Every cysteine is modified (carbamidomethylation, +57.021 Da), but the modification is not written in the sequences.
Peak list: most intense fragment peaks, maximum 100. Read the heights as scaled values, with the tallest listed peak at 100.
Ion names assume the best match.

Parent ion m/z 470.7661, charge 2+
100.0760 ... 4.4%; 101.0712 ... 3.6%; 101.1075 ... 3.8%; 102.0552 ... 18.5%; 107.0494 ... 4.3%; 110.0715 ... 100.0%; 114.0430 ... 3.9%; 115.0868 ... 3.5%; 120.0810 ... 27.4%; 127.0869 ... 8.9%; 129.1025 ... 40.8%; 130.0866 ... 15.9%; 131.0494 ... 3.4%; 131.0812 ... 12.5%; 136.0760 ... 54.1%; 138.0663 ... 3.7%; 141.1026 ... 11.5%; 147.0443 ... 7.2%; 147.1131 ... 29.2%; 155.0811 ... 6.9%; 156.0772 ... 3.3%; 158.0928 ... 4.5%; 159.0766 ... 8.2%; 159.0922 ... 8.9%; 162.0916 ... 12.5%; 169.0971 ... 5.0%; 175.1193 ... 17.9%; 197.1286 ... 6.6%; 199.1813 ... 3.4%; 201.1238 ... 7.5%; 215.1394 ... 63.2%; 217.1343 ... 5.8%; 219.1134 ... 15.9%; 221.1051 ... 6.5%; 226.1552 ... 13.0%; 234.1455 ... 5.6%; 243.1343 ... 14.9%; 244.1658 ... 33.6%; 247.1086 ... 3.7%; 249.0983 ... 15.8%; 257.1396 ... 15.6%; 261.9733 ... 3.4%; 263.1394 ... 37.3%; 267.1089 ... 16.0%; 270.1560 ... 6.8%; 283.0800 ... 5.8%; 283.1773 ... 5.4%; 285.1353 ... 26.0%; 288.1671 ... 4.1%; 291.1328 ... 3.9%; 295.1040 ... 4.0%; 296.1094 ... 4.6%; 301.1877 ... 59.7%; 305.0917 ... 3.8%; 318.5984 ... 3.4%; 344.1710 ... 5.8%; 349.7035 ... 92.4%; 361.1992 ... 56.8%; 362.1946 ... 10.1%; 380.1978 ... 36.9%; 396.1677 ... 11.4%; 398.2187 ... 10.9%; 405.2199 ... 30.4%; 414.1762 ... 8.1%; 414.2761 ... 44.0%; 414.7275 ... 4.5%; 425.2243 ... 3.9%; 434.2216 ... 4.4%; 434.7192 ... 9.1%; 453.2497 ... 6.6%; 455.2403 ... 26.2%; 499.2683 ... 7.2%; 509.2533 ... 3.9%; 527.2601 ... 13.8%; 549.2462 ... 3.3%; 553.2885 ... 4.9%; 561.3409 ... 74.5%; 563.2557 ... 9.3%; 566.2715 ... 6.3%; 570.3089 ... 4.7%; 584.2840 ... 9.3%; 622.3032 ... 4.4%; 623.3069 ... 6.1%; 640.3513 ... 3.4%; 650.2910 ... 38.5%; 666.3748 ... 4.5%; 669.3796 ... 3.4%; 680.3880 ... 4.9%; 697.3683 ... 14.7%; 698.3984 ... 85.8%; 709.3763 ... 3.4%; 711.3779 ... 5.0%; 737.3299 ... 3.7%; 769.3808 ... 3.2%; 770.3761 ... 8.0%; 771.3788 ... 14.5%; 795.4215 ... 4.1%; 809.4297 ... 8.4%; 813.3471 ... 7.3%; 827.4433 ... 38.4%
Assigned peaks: 147.11 = y1+, 244.17 = y2+, 301.19 = y3+, 414.28 = y4+, 561.34 = y5+, 698.40 = y6+, 349.70 = y6++, 827.44 = y7+, 243.13 = b2+, 380.20 = b3+, 527.26 = b4+, 640.35 = b5+, 697.37 = b6+, 129.10 = y1-H2O+, 130.09 = y1-NH3+, 226.16 = y2-H2O+, 283.18 = y3-H2O+, 809.43 = y7-H2O+, 405.22 = y7-H2O++, 509.25 = b4-H2O+, 215.14 = a2+, 499.27 = a4+, 127.09 = int(GP-CO), 155.08 = int(GP), 249.10 = int(EH-H2O), 257.14 = int(HF-CO), 267.11 = int(EH), 285.14 = int(HF), 396.17 = int(EHF-H2O), 398.22 = int(HFL), 414.18 = int(EHF), 455.24 = int(HFLG), 101.11 = K immonium, 102.06 = E immonium, 110.07 = H immonium, 120.08 = F immonium
Possible peptides:
- LEHFLGPK | almost certain, 99%
PTMs: none; Molecular formula: C45H69N11O11; Share of listed intensity explained: 65%; Precursor neutral mass: 939.518 Da; Termini: one end was not made by the enzyme

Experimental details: This sample is of Bombyx mori origin. The sample: material: whole animal; time: egg, freshly laid (white); stage: egg. The peptides come from proteins digested with trypsin. Fragmentation was carried out by HCD, with Orbitrap Exploris 480 as the instrument.